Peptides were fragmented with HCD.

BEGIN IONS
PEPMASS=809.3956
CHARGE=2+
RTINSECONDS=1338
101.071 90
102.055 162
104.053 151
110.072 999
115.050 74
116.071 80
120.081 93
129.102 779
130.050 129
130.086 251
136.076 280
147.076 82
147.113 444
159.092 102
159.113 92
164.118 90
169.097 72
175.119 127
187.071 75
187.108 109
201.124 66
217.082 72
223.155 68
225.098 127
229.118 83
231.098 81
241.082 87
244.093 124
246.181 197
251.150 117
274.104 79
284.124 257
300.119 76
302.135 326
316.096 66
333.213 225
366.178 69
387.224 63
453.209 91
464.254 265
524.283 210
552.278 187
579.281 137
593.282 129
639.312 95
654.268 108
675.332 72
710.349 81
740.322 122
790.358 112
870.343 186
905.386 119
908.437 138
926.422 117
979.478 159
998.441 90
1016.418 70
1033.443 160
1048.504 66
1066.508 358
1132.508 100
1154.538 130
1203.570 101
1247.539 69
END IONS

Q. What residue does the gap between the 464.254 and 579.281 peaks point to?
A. The spacing comes out at 115.027. That corresponds to aspartate (D), residue mass 115.027.

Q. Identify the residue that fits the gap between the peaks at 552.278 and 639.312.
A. Subtraction gives 87.034, which matches the residue mass of serine (S) (87.032).

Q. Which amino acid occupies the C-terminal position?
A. Lysine, written K.

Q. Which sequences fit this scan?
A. VSDLHSASEIDMSVK, 99%

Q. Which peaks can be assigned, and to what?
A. y1 147.113, y2 246.181, y3 333.213, y4 464.254, y5 579.281, y8 908.437, y9 979.478, y10 1066.508, y11 1203.570, b2 187.108, b3 302.135, b5 552.278, b6 639.312, b7 710.349, b9 926.422, b11 1154.538, y1-18 129.102, y1-17 130.086, y6-17 675.332, y10-18 1048.504, y11-18^2+ 593.282, b2-18 169.097, b3-18 284.124, a2 159.113, a5 524.283, int. DL-28 201.124, int. SE 217.082, int. LH-28 223.155, int. HS 225.098, int. DL 229.118, int. LH 251.150, int. DLH 366.178, int. SDLH 453.209, E immonium 102.055, M immonium 104.053, H immonium 110.072

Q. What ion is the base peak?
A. The m/z 110.072 peak is H immonium, meaning the immonium ion of histidine.

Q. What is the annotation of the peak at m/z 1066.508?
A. The m/z 1066.508 peak is y10, meaning the last 10 residues (SASEIDMSVK), charge 1+.

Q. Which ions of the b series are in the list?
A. b2, b3, b5, b6, b7, b9 and b11.

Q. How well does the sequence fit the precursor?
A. The calculated value is m/z 809.3931, and the resulting error is +3.1 ppm.